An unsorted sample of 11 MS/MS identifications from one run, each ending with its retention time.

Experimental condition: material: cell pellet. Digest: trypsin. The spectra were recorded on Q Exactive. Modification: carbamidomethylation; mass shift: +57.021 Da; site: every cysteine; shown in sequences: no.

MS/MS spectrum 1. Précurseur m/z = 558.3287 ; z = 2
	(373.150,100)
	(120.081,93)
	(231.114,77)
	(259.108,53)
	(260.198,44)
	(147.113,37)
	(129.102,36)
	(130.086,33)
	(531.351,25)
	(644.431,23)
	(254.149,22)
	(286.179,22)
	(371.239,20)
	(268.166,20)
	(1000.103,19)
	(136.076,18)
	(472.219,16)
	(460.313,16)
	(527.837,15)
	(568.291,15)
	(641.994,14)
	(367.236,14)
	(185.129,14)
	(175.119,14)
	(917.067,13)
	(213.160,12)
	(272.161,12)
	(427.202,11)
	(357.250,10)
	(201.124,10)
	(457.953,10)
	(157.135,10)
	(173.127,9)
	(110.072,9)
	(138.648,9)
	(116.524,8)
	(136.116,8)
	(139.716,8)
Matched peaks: 147.113 is y1 | 260.198 is y2 | 460.313 is y4 | 531.351 is y5 | 644.431 is y6 | 259.108 is b2 | 373.150 is b3 | 472.219 is b4 | 129.102 is y1-H2O | 130.086 is y1-NH3 | 231.114 is a2 | 157.135 is internal LA-CO | 173.127 is internal TV-CO | 185.129 is internal LA | 201.124 is internal TV | 213.160 is internal VL | 254.149 is internal ATV-H2O | 268.166 is internal LAT-H2O | 272.161 is internal ATV | 286.179 is internal LAT | 120.081 is Imm-F
Peptide call: (pyro)-QFNVLATVIK
ID confidence: firm, 99%
Other possibilities: nothing close
Recorded at 78.8 min

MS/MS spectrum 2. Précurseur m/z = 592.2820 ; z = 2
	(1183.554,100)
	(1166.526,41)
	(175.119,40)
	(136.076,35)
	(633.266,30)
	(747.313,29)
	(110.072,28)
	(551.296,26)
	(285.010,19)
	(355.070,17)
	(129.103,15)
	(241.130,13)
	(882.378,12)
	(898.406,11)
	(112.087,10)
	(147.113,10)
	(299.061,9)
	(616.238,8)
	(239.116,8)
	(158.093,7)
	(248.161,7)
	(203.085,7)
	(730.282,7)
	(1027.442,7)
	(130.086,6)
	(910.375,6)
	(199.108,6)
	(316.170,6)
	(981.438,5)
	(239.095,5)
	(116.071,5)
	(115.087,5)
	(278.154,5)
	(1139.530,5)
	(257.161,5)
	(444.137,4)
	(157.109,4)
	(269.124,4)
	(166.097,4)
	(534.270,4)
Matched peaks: 175.119 is y1 | 551.296 is y4 | 898.406 is y7 | 1027.442 is y8 | 633.266 is b5 | 747.313 is b6 | 910.375 is b7 | 157.109 is y1-H2O | 158.093 is y1-NH3 | 257.161 is y2-NH3 | 534.270 is y4-NH3 | 269.124 is b2-NH3 | 616.238 is b5-NH3 | 730.282 is b6-NH3 | 882.378 is a7 | 1183.554 is p | 112.087 is Imm-R-NH3 | 136.076 is Imm-Y
Peptide call: RETMDNYVR
ID confidence: firm, 99%
Other possibilities: nothing close
Recorded at 23.2 min

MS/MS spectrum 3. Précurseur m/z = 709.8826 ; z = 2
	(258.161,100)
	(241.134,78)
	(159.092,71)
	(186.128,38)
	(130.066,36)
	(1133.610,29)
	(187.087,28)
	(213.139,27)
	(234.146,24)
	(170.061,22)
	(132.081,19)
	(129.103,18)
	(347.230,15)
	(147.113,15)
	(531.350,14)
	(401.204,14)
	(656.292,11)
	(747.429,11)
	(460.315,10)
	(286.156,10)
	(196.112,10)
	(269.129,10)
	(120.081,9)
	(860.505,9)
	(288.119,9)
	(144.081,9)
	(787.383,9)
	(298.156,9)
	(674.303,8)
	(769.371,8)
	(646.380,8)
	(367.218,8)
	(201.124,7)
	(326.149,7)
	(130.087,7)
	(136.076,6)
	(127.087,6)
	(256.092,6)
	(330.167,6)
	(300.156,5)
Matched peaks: 147.113 is y1 | 234.146 is y2 | 347.230 is y3 | 460.315 is y4 | 531.350 is y5 | 646.380 is y6 | 747.429 is y7 | 860.505 is y8 | 1133.610 is y11 | 286.156 is b2 | 129.103 is y1-H2O | 130.087 is y1-NH3 | 258.161 is a2 | 201.124 is internal LS | 288.119 is internal TDA | 300.156 is internal DAL | 330.167 is internal TDL | 401.204 is internal LTDA | 159.092 is Imm-W
Peptide call: WVGTDLTDALLSK
ID confidence: firm, 99%
Other possibilities: nothing close
Recorded at 67.4 min

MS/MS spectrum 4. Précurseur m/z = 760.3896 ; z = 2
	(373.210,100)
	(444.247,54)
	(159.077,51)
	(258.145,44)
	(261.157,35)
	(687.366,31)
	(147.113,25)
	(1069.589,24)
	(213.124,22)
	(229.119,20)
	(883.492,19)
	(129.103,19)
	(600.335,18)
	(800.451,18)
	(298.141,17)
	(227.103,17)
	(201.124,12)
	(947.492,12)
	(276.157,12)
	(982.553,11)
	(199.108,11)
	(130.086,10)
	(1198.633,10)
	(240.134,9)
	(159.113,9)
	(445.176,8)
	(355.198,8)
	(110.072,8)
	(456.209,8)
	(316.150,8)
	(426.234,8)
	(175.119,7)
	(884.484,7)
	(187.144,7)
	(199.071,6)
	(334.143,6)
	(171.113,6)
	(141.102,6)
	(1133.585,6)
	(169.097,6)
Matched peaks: 147.113 is y1 | 276.157 is y2 | 373.210 is y3 | 444.247 is y4 | 600.335 is y6 | 687.366 is y7 | 800.451 is y8 | 947.492 is y9 | 1133.585 is y11 | 159.077 is b2 | 258.145 is b3 | 129.103 is y1-H2O | 130.086 is y1-NH3 | 355.198 is y3-H2O | 426.234 is y4-H2O | 883.492 is y9-CH4SO | 982.553 is y10-CH4SO | 1069.589 is y11-CH4SO | 1198.633 is y12-CH4SO | 240.134 is b3-H2O | 456.209 is b5-H2O | 141.102 is internal AP-CO | 169.097 is internal AP | 171.113 is internal AV | 199.108 is internal PE-CO | 201.124 is internal LS | 227.103 is internal PE | 229.119 is internal VE | 298.141 is internal APE | 316.150 is internal VES | 334.143 is internal SVM(ox)
Peptide call: SAVESVM(ox)LSGVAPEK
ID confidence: firm, 99%
Other possibilities: nothing close
Recorded at 40.8 min

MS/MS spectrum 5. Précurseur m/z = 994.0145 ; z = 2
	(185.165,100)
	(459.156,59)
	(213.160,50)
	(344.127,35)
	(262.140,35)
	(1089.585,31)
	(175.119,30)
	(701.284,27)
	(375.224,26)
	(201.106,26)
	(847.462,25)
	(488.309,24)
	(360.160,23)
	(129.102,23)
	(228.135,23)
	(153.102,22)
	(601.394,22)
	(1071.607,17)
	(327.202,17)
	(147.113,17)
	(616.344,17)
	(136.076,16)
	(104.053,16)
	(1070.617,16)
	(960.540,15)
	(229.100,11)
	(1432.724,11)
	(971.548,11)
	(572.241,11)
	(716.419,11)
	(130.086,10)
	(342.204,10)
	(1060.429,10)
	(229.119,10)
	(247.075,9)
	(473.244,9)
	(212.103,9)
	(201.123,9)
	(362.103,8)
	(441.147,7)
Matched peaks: 147.113 is y1 | 262.140 is y2 | 375.224 is y3 | 488.309 is y4 | 601.394 is y5 | 716.419 is y6 | 847.462 is y7 | 960.540 is y8 | 1089.585 is y9 | 1432.724 is y12 | 213.160 is b2 | 327.202 is b3 | 129.102 is y1-H2O | 130.086 is y1-NH3 | 185.165 is a2 | 201.106 is internal PM-CO | 201.123 is internal DI-CO | 212.103 is internal NP | 228.135 is internal IN | 229.100 is internal PM | 229.119 is internal DI | 247.075 is internal MD | 342.204 is internal DLL | 344.127 is internal PMD | 360.160 is internal IMD | 362.103 is internal MDD | 459.156 is internal PMDD | 473.244 is internal IMDL | 572.241 is internal PMDDI | 701.284 is internal PMDDIE | 104.053 is Imm-M
Peptide call: VINPMDDIEIMDLLLDK
ID confidence: firm, 99%
Other possibilities: nothing close
Recorded at 91.5 min

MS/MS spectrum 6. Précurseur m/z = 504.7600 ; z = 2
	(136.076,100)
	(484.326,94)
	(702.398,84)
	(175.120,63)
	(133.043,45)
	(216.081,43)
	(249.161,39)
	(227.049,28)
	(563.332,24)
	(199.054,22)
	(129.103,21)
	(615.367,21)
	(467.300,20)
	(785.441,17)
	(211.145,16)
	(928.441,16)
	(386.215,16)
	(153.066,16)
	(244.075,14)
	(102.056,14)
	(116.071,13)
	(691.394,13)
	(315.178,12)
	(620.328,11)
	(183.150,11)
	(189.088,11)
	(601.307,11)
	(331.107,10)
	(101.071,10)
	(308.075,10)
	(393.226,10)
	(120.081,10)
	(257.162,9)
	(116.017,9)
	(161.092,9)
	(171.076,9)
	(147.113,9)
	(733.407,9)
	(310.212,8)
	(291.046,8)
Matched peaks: 175.120 is y1 | 393.226 is y3 | 563.332 is y5 | 691.394 is y6 | 189.088 is b2 | 171.076 is b2-H2O | 161.092 is a2 | 101.071 is Imm-Q | 102.056 is Imm-E | 120.081 is Imm-F
Peptide call: TSEQGLAFR
ID confidence: firm, 99%
Other possibilities: nothing close
Recorded at 32.4 min

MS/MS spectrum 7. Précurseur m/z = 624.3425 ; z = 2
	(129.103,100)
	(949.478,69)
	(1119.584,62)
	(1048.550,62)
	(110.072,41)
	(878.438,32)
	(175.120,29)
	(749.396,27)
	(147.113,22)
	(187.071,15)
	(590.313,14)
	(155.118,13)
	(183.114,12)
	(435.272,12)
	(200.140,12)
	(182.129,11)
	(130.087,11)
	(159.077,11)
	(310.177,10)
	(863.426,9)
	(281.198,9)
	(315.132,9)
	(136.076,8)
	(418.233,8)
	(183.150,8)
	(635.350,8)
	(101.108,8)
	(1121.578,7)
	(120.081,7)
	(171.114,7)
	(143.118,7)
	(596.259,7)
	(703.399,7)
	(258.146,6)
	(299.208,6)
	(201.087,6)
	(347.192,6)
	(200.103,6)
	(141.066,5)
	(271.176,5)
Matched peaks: 175.120 is y1 | 435.272 is y3 | 635.350 is y5 | 749.396 is y6 | 878.438 is y7 | 949.478 is y8 | 1048.550 is y9 | 1119.584 is y10 | 200.140 is b2 | 299.208 is b3 | 271.176 is y2-NH3 | 182.129 is b2-H2O | 183.114 is b2-NH3 | 281.198 is b3-H2O | 101.108 is a1 | 143.118 is internal AV-CO | 171.114 is internal AV | 201.087 is internal AE | 315.132 is internal AEN | 120.081 is Imm-F
Peptide call: KAVAENAEFIR
ID confidence: firm, 99%
Other possibilities: nothing close
Apparently also in the isolation window: ADAQCLTAAAEK [z=2] - 147.113 is y1 | 187.071 is b2 | 347.192 is y3 | 418.233 is y4 | 590.313 is y6 | 703.399 is y7 | 863.426 is y8
Recorded at 28.0 min

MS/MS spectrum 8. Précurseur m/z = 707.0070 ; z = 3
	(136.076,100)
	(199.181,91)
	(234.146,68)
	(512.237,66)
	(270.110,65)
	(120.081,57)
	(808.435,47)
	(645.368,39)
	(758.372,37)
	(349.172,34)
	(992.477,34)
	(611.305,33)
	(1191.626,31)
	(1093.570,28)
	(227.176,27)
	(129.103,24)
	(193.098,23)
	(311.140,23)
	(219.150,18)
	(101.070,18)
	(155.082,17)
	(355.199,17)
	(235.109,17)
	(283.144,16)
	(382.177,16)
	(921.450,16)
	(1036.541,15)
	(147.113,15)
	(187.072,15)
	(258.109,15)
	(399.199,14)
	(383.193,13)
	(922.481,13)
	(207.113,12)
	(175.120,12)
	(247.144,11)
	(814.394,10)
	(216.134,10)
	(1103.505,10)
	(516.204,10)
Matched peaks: 147.113 is y1 | 234.146 is y2 | 349.172 is y3 | 512.237 is y4 | 611.305 is y5 | 758.372 is y6 | 992.477 is y8 | 227.176 is b2 | 814.394 is b8 | 129.103 is y1-H2O | 216.134 is y2-H2O | 1103.505 is y9-NH3 | 199.181 is a2 | 187.072 is internal GE | 207.113 is internal AY-CO | 219.150 is internal FV-CO | 235.109 is internal AY | 247.144 is internal FV | 258.109 is internal GEA | 283.144 is internal YF-CO | 311.140 is internal YF | 382.177 is internal AYF | 101.070 is Imm-Q | 120.081 is Imm-F | 136.076 is Imm-Y
Peptide call: IIGEATDNNAQAYFVYDSK
ID confidence: firm, 99%
Other possibilities: nothing close
Apparently also in the isolation window: GYPGDLYSQLAAR [z=2] - 175.120 is y1 | 645.368 is y6 | 808.435 is y7 | 1036.541 is y9 | 1093.570 is y10
Recorded at 53.8 min

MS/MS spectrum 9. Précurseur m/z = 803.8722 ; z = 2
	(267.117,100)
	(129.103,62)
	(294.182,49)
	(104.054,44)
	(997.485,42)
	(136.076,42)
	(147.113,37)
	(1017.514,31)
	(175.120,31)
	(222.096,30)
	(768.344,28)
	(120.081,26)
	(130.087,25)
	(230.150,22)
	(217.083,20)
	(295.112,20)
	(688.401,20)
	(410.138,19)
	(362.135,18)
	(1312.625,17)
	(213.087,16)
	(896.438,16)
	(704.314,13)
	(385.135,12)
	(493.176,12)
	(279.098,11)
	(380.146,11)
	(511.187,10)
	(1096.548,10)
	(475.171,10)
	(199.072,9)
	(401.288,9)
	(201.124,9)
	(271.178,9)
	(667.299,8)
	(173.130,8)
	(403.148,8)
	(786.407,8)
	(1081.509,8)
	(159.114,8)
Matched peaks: 147.113 is y1 | 294.182 is y2 | 667.299 is y5 | 768.344 is y6 | 896.438 is y7 | 997.485 is y8 | 1096.548 is y9 | 1312.625 is y11 | 295.112 is b2 | 410.138 is b3 | 511.187 is b4 | 129.103 is y1-H2O | 130.087 is y1-NH3 | 493.176 is b4-H2O | 267.117 is a2 | 173.130 is internal TV-CO | 199.072 is internal DT-H2O | 201.124 is internal TV | 217.083 is internal DT | 230.150 is internal TK | 279.098 is internal YD | 362.135 is internal YDT-H2O | 380.146 is internal YDT | 475.171 is internal TEED | 104.054 is Imm-M | 120.081 is Imm-F | 136.076 is Imm-Y
Peptide call: MYDTVTKTEEDFK
ID confidence: firm, 99%
Other possibilities: nothing close
Recorded at 37.1 min

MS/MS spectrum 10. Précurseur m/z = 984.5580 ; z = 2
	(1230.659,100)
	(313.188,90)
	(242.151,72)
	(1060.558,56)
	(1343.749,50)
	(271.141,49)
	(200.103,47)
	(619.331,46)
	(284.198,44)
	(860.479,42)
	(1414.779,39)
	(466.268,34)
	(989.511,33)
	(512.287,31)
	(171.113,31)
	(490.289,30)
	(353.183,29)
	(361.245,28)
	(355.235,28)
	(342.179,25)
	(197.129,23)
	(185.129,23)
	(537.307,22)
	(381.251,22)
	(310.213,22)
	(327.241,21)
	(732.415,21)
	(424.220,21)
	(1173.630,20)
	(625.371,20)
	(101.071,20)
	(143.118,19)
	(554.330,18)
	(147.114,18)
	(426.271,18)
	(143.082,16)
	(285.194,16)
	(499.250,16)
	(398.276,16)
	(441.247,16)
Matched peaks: 147.114 is y1 | 361.245 is y3 | 490.289 is y4 | 619.331 is y5 | 732.415 is y6 | 860.479 is y8 | 989.511 is y9 | 1060.558 is y10 | 1173.630 is y11 | 1230.659 is y12 | 1343.749 is y13 | 1414.779 is y14 | 171.113 is b2 | 284.198 is b3 | 355.235 is b4 | 426.271 is b5 | 554.330 is b6 | 625.371 is b7 | 537.307 is b6-NH3 | 143.118 is a2 | 327.241 is a4 | 398.276 is a5 | 143.082 is internal AA | 185.129 is internal IA | 200.103 is internal AQ | 242.151 is internal GIA | 271.141 is internal AAQ | 313.188 is internal QAL | 342.179 is internal AAQA | 101.071 is Imm-Q
Peptide call: IGIAAQALGLAEGAIEETIK
ID confidence: firm, 99%
Other possibilities: nothing close
Recorded at 92.0 min

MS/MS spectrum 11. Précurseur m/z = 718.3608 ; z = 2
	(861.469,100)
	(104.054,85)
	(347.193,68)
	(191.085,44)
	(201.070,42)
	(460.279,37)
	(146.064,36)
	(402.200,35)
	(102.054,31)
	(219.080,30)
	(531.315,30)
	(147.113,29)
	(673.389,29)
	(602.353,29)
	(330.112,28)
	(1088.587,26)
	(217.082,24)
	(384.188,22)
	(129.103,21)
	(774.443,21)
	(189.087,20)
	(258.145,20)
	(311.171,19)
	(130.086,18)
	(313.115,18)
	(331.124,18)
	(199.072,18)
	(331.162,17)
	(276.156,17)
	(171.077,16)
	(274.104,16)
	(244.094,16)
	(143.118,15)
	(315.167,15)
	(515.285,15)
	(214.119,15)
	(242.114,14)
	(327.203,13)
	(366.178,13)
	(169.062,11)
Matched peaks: 147.113 is y1 | 276.156 is y2 | 347.193 is y3 | 460.279 is y4 | 531.315 is y5 | 602.353 is y6 | 673.389 is y7 | 774.443 is y8 | 861.469 is y9 | 219.080 is b2 | 129.103 is y1-H2O | 130.086 is y1-NH3 | 258.145 is y2-H2O | 201.070 is b2-H2O | 330.112 is b3-H2O | 191.085 is a2 | 171.077 is internal ST-H2O | 189.087 is internal ST | 199.072 is internal SE-H2O | 214.119 is internal AAA | 217.082 is internal SE | 244.094 is internal EGG | 274.104 is internal SEG | 315.167 is internal GGIS | 327.203 is internal AAAI | 331.124 is internal SEGG | 331.162 is internal STAA | 102.054 is Imm-E | 104.054 is Imm-M
Peptide call: MSEGGISTAAAIAEK
ID confidence: firm, 99%
Other possibilities: nothing close
Recorded at 40.6 min